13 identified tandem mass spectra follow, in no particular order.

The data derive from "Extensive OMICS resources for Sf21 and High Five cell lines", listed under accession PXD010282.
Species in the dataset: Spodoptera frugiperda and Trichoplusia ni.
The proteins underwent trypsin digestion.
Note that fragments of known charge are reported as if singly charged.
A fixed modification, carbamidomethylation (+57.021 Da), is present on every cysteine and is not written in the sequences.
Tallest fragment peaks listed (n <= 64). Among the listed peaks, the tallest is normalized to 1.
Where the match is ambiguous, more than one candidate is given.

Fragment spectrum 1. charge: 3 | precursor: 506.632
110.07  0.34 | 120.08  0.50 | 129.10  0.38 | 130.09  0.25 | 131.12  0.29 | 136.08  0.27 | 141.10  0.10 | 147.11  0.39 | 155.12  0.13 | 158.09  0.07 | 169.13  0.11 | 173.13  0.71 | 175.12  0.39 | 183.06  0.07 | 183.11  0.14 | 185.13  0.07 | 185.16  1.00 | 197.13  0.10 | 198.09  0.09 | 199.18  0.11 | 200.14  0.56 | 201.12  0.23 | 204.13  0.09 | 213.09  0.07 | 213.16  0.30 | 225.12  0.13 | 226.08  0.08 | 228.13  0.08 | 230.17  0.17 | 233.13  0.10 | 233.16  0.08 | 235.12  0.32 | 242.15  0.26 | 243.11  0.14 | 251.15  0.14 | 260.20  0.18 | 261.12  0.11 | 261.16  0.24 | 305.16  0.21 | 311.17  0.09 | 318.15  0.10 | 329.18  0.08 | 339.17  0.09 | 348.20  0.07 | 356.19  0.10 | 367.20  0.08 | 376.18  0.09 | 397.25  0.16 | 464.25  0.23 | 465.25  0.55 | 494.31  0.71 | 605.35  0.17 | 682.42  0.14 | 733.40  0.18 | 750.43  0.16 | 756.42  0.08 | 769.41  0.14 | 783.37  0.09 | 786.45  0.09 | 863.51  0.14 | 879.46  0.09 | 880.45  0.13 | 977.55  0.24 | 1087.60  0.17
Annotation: 147.11 y1+ +K, 260.20 y2+ +L, 397.25 y3+ +H, 494.31 y4+ +P, 750.43 y6+ +QQ, 863.51 y7+ +L, 977.55 y8+ +N, 213.16 b2+ +VL, 129.10 y1-H2O+, 130.09 y1-NH3+, 605.35 y5-NH3+, 733.40 y6-NH3+, 367.20 y6-NH3++, 185.16 a2+, 311.17 int SIQ-H2O, 329.18 int SIQ, 348.20 int PHL, 356.19 int IQN, 110.07 imm H
Match: VLSIQNLQQPHLK
P(correct): 0.99
PTMs: none; Molecular formula: C68H116N20O19; Share of listed intensity explained: 38%; Neutral mass: 1516.874 Da

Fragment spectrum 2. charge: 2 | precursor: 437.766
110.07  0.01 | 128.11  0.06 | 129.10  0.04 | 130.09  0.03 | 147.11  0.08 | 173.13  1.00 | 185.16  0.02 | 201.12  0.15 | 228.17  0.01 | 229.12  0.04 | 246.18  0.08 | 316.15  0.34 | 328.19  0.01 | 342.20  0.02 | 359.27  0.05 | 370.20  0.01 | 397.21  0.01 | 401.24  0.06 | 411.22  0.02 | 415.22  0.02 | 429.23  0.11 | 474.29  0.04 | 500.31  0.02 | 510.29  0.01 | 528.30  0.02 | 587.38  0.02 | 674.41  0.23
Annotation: 147.11 y1+ +K, 246.18 y2+ +V, 359.27 y3+ +L, 474.29 y4+ +D, 587.38 y5+ +L, 674.41 y6+ +S, 201.12 b2+ +SI, 401.24 b4+ +SL, 129.10 y1-H2O+, 130.09 y1-NH3+, 228.17 y2-H2O+, 173.13 a2+, 229.12 int LD, 316.15 int SLD, 328.19 int DLV, 342.20 int LDL, 429.23 int ISLD
Match: SISLDLVK
P(correct): 0.99
PTMs: none; Molecular formula: C39H71N9O13; Share of listed intensity explained: 92%; Neutral mass: 873.517 Da

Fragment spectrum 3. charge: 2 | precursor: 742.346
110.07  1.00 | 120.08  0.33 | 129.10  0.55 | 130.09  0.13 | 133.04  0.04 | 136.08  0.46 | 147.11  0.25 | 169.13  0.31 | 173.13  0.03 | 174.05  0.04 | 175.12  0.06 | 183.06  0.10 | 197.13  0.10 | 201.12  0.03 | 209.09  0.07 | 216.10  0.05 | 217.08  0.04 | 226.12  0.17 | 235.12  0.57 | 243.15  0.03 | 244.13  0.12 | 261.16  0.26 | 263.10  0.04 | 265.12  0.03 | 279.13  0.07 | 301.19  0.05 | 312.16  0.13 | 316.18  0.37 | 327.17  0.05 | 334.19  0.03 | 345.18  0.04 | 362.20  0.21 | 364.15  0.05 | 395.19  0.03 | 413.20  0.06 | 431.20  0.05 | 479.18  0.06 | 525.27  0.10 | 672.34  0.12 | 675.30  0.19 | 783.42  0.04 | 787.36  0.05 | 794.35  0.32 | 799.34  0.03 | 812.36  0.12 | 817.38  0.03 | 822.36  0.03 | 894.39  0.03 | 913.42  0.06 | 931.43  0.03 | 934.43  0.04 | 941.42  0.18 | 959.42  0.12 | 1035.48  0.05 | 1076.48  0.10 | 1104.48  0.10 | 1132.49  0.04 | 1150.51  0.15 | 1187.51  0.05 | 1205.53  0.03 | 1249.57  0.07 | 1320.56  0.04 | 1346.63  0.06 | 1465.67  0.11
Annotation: 147.11 y1+ +K, 261.16 y2+ +N, 362.20 y3+ +T, 525.27 y4+ +Y, 672.34 y5+ +F, 787.36 y6+ +D, 934.43 y7+ +F, 1035.48 y8+ +T, 1150.51 y9+ +D, 1249.57 y10+ +V, 1346.63 y11+ +P, 235.12 b2+ +HP, 334.19 b3+ +V, 812.36 b7+, 959.42 b8+ +F, 129.10 y1-H2O+, 130.09 y1-NH3+, 243.15 y2-H2O+, 244.13 y2-NH3+, 345.18 y3-NH3+, 1132.49 y9-H2O+, 316.18 b3-H2O+, 431.20 b4-H2O+, 794.35 b7-H2O+, 941.42 b8-H2O+, 1104.48 b9-H2O+, 1205.53 b10-H2O+, 1320.56 b11-NH3+, 931.43 a8+, 169.13 int PV-CO, 197.13 int PV, 216.10 int TN, 217.08 int DT, 263.10 int FD, 265.12 int YT, 312.16 int PVD, 364.15 int DTF, 413.20 int PVDT, 479.18 int DTFD, 675.30 int PVDTFD, 110.07 imm H, 120.08 imm F, 136.08 imm Y
Match: HPVDTFDFYTNK
P(correct): 0.99
PTMs: none; Molecular formula: C69H94N16O21; Share of listed intensity explained: 85%; Neutral mass: 1482.677 Da

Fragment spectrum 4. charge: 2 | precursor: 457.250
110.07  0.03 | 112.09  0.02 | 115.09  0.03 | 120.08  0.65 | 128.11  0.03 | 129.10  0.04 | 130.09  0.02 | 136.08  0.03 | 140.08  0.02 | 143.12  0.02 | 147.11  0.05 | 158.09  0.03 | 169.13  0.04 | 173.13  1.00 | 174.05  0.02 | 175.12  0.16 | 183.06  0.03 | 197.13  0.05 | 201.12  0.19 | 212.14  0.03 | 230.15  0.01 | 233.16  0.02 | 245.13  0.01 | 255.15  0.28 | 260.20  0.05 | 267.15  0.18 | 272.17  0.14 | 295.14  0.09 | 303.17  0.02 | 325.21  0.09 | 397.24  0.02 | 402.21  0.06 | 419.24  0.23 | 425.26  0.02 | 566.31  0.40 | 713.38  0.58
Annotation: 175.12 y1+ +R, 272.17 y2+ +P, 419.24 y3+ +F, 566.31 y4+ +F, 713.38 y5+ +F, 201.12 b2+ +SL, 158.09 y1-NH3+, 255.15 y2-NH3+, 402.21 y3-NH3+, 173.13 a2+, 245.13 int FP, 267.15 int FF-CO, 295.14 int FF, 112.09 imm R-NH3, 120.08 imm F
Match: SLFFFPR
P(correct): 0.99
PTMs: none; Molecular formula: C47H64N10O9; Share of listed intensity explained: 86%; Neutral mass: 912.485 Da

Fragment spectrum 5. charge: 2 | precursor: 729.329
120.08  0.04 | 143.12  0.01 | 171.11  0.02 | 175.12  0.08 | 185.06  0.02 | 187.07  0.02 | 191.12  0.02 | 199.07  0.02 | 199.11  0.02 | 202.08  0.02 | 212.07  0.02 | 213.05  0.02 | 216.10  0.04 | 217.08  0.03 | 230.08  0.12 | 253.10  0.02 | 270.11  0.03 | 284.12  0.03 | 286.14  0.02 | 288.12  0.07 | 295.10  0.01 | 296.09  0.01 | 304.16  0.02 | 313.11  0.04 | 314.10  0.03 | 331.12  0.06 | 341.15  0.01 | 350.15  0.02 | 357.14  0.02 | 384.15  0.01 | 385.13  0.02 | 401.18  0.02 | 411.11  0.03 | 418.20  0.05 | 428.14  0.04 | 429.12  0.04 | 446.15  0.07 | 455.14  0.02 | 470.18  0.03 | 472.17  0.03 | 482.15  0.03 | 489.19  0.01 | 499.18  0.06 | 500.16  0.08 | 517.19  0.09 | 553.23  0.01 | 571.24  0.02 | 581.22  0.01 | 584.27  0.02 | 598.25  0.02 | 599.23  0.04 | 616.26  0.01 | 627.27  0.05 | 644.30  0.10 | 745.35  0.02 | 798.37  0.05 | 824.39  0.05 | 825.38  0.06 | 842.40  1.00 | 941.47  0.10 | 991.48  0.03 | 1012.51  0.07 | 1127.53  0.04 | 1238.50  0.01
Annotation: 175.12 y1+ +R, 304.16 y2+ +E, 418.20 y3+ +N, 644.30 y5+ +PE, 745.35 y6+ +T, 842.40 y7+ +P, 941.47 y8+ +V, 1012.51 y9+ +A, 1127.53 y10+ +D, 230.08 b2+ +DN, 331.12 b3+ +T, 446.15 b4+ +D, 517.19 b5+ +A, 616.26 b6+ +V, 401.18 y3-NH3+, 627.27 y5-NH3+, 824.39 y7-H2O+, 825.38 y7-NH3+, 212.07 b2-H2O+, 213.05 b2-NH3+, 313.11 b3-H2O+, 314.10 b3-NH3+, 428.14 b4-H2O+, 429.12 b4-NH3+, 499.18 b5-H2O+, 500.16 b5-NH3+, 598.25 b6-H2O+, 599.23 b6-NH3+, 202.08 a2+, 489.19 a5+, 143.12 int AV-CO, 171.11 int AV, 187.07 int DA, 199.07 int TD-H2O, 199.11 int PT, 216.10 int NT, 217.08 int TD, 270.11 int TDA-H2O, 286.14 int DAV, 288.12 int TDA, 341.15 int PEN, 470.18 int PENE
Match: DNTDAVPTPENER
P(correct): 0.99
PTMs: none; Molecular formula: C58H92N18O26; Share of listed intensity explained: 85%; Neutral mass: 1456.643 Da

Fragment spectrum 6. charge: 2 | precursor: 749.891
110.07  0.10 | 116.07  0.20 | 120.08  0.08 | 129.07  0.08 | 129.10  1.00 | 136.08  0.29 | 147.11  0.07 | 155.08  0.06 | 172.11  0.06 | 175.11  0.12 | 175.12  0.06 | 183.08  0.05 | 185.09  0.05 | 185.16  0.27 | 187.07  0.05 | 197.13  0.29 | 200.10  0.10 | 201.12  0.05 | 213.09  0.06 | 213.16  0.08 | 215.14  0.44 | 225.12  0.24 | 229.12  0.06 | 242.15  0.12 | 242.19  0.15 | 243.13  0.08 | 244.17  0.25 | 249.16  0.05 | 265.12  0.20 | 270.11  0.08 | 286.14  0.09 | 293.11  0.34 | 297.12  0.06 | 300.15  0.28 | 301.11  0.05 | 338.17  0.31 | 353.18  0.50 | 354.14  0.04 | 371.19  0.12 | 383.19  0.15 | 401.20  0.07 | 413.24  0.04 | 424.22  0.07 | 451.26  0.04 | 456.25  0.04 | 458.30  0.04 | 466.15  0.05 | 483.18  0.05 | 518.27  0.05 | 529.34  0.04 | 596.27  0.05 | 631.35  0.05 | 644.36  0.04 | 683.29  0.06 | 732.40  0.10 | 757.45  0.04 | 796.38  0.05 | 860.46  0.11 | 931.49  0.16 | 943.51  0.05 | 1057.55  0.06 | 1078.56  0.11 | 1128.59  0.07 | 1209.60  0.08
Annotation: 116.07 y1+ +P, 244.17 y2+ +K, 458.30 y4+ +TL, 529.34 y5+ +A, 644.36 y6+ +D, 757.45 y7+ +L, 943.51 y9+ +GE, 1057.55 y10+ +N, 1128.59 y11+ +A, 243.13 b2+ +EL, 371.19 b3+ +Q, 225.12 b2-H2O+, 353.18 b3-H2O+, 424.22 b4-H2O+, 596.27 b6-NH3+, 215.14 a2+, 300.15 int GEL, 301.11 int NGE, 401.20 int LDAT
Match: ELQANGELDATLKP
P(correct): 0.99
PTMs: none; Molecular formula: C64H107N17O24; Share of listed intensity explained: 32%; Taxon: Spodoptera frugiperda; Neutral mass: 1497.767 Da

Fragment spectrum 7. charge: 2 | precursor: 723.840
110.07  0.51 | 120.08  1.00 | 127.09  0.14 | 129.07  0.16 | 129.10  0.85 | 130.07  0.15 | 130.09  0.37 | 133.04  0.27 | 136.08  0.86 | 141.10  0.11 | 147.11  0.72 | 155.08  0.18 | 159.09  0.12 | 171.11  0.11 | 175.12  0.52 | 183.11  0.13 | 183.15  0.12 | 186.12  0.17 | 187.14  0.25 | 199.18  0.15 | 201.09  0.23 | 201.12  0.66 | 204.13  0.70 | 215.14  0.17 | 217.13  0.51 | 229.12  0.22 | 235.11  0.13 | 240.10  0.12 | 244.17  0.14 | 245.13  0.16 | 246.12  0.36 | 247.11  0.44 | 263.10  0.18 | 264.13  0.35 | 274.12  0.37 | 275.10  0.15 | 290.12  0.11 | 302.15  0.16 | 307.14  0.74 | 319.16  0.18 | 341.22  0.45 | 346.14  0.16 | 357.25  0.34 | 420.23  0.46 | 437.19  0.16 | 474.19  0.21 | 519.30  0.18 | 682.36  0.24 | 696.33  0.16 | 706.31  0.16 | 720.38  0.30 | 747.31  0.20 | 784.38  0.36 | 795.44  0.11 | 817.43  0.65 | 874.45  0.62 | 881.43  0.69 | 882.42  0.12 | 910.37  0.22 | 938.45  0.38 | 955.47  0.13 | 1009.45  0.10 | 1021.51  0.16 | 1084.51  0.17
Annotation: 147.11 y1+ +K, 307.14 y2+ +C, 420.23 y3+ +L, 519.30 y4+ +V, 682.36 y5+ +Y, 795.44 y6+ +L, 955.47 y7+ +C, 1084.51 y8+ +E, 129.10 y1-H2O+, 130.09 y1-NH3+, 290.12 y2-NH3+, 938.45 y7-NH3+, 274.12 b2-H2O+, 275.10 b2-NH3+, 346.14 b3-NH3+, 747.31 b6-H2O+, 910.37 b7-H2O+, 1009.45 b8-H2O+, 264.13 a2+, 437.19 int CLY, 133.04 imm C(cam), 136.08 imm Y
Match: QYAECLYVLCK
P(correct): 0.99
PTMs: only the fixed ones; Molecular formula: C64H99N15O19S2; Share of listed intensity explained: 37%; Neutral mass: 1445.665 Da

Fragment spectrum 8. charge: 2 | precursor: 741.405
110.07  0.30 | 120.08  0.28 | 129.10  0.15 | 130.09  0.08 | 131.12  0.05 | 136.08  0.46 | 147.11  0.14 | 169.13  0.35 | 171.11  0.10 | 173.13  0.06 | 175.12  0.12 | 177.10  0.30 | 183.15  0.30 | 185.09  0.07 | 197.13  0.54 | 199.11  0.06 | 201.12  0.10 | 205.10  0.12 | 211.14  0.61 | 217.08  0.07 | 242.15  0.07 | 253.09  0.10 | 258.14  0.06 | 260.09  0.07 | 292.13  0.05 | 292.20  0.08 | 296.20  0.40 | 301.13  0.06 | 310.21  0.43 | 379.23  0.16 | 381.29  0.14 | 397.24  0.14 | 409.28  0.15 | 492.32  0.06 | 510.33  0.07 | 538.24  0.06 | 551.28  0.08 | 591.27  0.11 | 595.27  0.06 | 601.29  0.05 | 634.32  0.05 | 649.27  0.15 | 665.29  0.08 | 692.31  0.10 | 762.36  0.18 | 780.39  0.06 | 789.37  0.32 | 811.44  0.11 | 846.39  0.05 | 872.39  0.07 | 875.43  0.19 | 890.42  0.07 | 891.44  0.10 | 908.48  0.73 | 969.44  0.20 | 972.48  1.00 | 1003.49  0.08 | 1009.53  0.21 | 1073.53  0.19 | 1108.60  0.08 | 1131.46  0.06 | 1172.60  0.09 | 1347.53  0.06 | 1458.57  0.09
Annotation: 147.11 y1+ +K, 665.29 y5+, 875.43 y7+ +PL, 972.48 y8+ +P, 1073.53 y9+ +T, 1172.60 y10+ +V, 211.14 b2+ +LP, 310.21 b3+ +V, 409.28 b4+ +V, 510.33 b5+ +T, 129.10 y1-H2O+, 130.09 y1-NH3+, 258.14 y2-NH3+, 601.29 y5-CH4SO+, 811.44 y7-CH4SO+, 908.48 y8-CH4SO+, 1009.53 y9-CH4SO+, 1108.60 y10-CH4SO+, 292.20 b3-H2O+, 492.32 b5-H2O+, 183.15 a2+, 381.29 a4+, 296.20 int PVV, 397.24 int PVVT, 551.28 int PPLNE
Match: LPVVTPPLNEM[+15.9949]QK
P(correct): 0.99
PTMs: oxidation on M11; Molecular formula: C66H112N16O20S; Share of listed intensity explained: 51%; Neutral mass: 1480.795 Da

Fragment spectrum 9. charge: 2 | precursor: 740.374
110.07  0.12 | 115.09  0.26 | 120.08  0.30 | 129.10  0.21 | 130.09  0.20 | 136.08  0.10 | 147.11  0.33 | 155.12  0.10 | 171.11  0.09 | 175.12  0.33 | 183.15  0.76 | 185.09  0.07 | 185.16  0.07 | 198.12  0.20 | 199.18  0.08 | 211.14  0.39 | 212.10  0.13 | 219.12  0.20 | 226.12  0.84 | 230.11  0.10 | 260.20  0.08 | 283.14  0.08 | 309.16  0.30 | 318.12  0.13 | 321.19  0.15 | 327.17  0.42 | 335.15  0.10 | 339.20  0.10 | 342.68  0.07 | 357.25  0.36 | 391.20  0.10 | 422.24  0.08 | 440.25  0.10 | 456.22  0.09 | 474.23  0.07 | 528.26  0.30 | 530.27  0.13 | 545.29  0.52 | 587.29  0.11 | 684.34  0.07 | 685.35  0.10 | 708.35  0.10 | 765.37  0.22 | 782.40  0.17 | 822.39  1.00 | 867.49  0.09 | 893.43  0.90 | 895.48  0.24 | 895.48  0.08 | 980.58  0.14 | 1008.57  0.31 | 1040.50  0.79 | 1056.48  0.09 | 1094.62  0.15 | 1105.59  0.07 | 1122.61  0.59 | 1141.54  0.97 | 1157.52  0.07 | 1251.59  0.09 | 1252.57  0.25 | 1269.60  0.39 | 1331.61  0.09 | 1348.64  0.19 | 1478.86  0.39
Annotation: 175.12 y1+ +R, 335.15 y2+ +C, 545.29 y4+ +PL, 708.35 y5+ +Y, 765.37 y6+ +G, 822.39 y7+ +G, 893.43 y8+ +A, 1040.50 y9+ +F, 1141.54 y10+ +T, 1269.60 y11+ +Q, 211.14 b2+ +LP, 339.20 b3+ +Q, 440.25 b4+ +T, 318.12 y2-NH3+, 528.26 y4-NH3+, 1251.59 y11-H2O+, 1252.57 y11-NH3+, 1348.64 y12-H2O+, 321.19 b3-H2O+, 183.15 a2+, 198.12 int PQ-CO, 212.10 int QT-H2O, 226.12 int PQ, 230.11 int QT, 309.16 int PQT-H2O, 327.17 int PQT, 474.23 int PQTF, 120.08 imm F, 136.08 imm Y
Match: LPQTFAGGYPLCR
P(correct): 0.99
PTMs: only the fixed ones; Molecular formula: C67H102N18O18S; Share of listed intensity explained: 65%; Neutral mass: 1478.733 Da

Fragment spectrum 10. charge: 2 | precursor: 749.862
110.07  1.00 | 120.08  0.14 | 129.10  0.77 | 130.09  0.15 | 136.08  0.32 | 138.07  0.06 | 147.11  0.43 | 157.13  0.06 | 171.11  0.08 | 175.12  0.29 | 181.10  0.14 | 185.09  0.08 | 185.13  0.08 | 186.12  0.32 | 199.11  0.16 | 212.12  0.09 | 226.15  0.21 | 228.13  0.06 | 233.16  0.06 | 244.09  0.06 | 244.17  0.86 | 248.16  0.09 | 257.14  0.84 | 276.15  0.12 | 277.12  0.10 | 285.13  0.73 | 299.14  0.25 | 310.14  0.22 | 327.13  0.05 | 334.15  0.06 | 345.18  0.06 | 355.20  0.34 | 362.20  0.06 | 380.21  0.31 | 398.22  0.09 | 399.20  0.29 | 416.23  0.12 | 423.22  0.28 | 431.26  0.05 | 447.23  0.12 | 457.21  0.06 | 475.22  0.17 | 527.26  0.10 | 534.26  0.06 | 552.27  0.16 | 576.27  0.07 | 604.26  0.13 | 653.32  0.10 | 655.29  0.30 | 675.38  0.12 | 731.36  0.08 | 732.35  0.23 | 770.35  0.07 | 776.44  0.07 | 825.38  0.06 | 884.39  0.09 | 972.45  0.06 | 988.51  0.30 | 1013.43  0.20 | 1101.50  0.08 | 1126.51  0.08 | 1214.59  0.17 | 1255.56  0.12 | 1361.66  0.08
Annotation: 147.11 y1+ +K, 244.17 y2+ +P, 972.45 y8+, 1101.50 y9+ +E, 1214.59 y10+ +L, 1361.66 y11+ +F, 285.13 b2+ +HF, 398.22 b3+ +L, 527.26 b4+ +E, 770.35 b6+ +EN, 884.39 b7+ +N, 1013.43 b8+ +E, 1126.51 b9+ +L, 1255.56 b10+ +E, 129.10 y1-H2O+, 130.09 y1-NH3+, 226.15 y2-H2O+, 355.20 y3-H2O+, 380.21 b3-H2O+, 257.14 a2+, 244.09 int EN, 110.07 imm H, 120.08 imm F
Match: HFLEENNELEPK
P(correct): 0.99
PTMs: none; Molecular formula: C66H99N17O23; Share of listed intensity explained: 55%; Neutral mass: 1497.709 Da

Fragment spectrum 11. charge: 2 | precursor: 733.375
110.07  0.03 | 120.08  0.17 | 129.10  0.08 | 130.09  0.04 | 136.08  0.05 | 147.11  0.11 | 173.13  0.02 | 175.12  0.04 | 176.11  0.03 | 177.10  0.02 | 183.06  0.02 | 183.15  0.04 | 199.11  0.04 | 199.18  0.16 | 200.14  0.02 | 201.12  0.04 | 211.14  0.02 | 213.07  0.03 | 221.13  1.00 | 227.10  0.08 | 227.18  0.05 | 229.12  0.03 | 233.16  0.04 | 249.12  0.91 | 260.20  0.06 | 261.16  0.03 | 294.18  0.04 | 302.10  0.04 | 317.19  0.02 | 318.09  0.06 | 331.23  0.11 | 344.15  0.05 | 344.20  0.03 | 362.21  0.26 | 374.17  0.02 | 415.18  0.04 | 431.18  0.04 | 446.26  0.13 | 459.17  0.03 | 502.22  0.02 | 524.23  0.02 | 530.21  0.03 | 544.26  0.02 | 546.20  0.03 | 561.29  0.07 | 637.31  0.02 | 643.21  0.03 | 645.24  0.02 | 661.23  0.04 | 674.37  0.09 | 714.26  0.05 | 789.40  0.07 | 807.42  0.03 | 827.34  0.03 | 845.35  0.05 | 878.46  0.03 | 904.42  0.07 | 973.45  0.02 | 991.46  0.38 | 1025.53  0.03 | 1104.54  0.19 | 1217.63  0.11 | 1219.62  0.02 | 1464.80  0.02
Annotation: 147.11 y1+ +K, 260.20 y2+ +L, 331.23 y3+ +A, 446.26 y4+ +D, 561.29 y5+ +D, 674.37 y6+ +L, 789.40 y7+ +D, 904.42 y8+ +D, 991.46 y9+ +S, 1104.54 y10+ +I, 1217.63 y11+ +L, 249.12 b2+ +TF, 362.21 b3+ +L, 129.10 y1-H2O+, 130.09 y1-NH3+, 544.26 y5-NH3+, 973.45 y9-H2O+, 344.20 b3-H2O+, 221.13 a2+, 173.13 int IS-CO, 199.18 int LI-CO, 201.12 int IS, 227.18 int LI, 229.12 int DL, 233.16 int FL-CO, 261.16 int FL, 302.10 int DDA, 318.09 int SDD, 344.15 int DDL, 415.18 int LDDA, 431.18 int ISDD, 459.17 int DDLD, 120.08 imm F
Match: TFLISDDLDDALK
P(correct): 0.99
PTMs: none; Molecular formula: C65H104N14O24; Share of listed intensity explained: 83%; Taxon: Spodoptera frugiperda; Neutral mass: 1464.735 Da

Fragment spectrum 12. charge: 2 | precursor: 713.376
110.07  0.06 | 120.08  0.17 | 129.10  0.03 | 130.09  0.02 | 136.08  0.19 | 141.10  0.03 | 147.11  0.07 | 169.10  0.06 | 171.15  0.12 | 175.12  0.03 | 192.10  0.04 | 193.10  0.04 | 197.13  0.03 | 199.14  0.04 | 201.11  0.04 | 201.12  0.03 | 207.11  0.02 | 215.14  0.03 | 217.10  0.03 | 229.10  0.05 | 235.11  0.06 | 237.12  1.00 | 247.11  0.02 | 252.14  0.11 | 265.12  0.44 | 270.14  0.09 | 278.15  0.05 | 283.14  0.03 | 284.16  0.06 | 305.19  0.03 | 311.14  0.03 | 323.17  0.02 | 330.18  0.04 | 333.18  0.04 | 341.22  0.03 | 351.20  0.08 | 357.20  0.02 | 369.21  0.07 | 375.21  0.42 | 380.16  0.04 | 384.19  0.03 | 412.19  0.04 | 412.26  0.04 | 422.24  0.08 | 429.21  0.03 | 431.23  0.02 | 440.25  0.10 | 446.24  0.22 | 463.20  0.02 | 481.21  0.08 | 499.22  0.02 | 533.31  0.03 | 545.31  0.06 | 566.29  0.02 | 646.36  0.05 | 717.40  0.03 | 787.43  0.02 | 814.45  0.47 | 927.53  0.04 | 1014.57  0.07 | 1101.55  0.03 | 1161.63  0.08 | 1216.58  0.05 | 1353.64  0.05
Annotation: 147.11 y1+ +K, 278.15 y2+ +M, 375.21 y3+ +P, 446.24 y4+ +A, 545.31 y5+ +V, 646.36 y6+ +T, 717.40 y7+ +A, 814.45 y8+ +P, 927.53 y9+ +L, 1014.57 y10+ +S, 1161.63 y11+ +F, 265.12 b2+ +TY, 412.19 b3+ +F, 499.22 b4+ +S, 129.10 y1-H2O+, 130.09 y1-NH3+, 357.20 y3-H2O+, 247.11 b2-H2O+, 481.21 b4-H2O+, 237.12 a2+, 384.19 a3+, 141.10 int PA-CO, 169.10 int PA, 201.11 int PM-CO, 201.12 int SL, 207.11 int FS-CO, 217.10 int FS-H2O, 229.10 int PM, 235.11 int FS, 252.14 int PAT-H2O, 270.14 int PAT, 283.14 int YF-CO, 311.14 int YF, 369.21 int SLPA, 440.25 int PATVA, 120.08 imm F, 136.08 imm Y
Match: TYFSLPATVAPMK
P(correct): 0.99
PTMs: none; Molecular formula: C67H104N14O18S; Share of listed intensity explained: 80%; Neutral mass: 1424.737 Da

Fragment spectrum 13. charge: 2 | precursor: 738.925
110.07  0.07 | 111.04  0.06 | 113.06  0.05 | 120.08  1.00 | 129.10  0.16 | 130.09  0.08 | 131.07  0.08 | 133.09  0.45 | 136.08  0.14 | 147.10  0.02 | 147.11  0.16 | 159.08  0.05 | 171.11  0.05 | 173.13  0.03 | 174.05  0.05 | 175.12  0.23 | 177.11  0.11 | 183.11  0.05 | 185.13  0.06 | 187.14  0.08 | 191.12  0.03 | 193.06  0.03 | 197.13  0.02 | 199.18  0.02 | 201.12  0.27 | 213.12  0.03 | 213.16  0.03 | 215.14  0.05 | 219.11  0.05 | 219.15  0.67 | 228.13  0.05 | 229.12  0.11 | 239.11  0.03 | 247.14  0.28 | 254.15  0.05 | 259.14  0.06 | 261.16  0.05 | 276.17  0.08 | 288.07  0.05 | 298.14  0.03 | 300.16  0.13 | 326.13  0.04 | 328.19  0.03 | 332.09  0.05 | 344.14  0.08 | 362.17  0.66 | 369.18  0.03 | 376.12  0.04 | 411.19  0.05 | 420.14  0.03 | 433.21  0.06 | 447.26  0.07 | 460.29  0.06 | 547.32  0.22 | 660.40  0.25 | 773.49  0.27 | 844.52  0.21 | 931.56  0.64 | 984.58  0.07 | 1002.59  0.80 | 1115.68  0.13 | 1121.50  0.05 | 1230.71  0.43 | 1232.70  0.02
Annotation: 175.12 y1+ +R, 276.17 y2+ +T, 460.29 y4+ +AI, 547.32 y5+ +S, 660.40 y6+ +L, 773.49 y7+ +L, 844.52 y8+ +A, 931.56 y9+ +S, 1002.59 y10+ +A, 1115.68 y11+ +I, 1230.71 y12+ +D, 247.14 b2+ +FV, 362.17 b3+ +D, 259.14 y2-NH3+, 984.58 y10-H2O+, 219.15 a2+, 159.08 int AS, 173.13 int LS-CO, 183.11 int LS-H2O, 185.13 int IA, 187.14 int IT-CO, 197.13 int IT-H2O, 201.12 int LS, 215.14 int IT, 229.12 int DI, 300.16 int DIA, 328.19 int VDI, 120.08 imm F
Match: FVDIASALLSAITR
P(correct): 0.99
PTMs: none; Molecular formula: C67H113N17O20; Share of listed intensity explained: 74%; Neutral mass: 1475.835 Da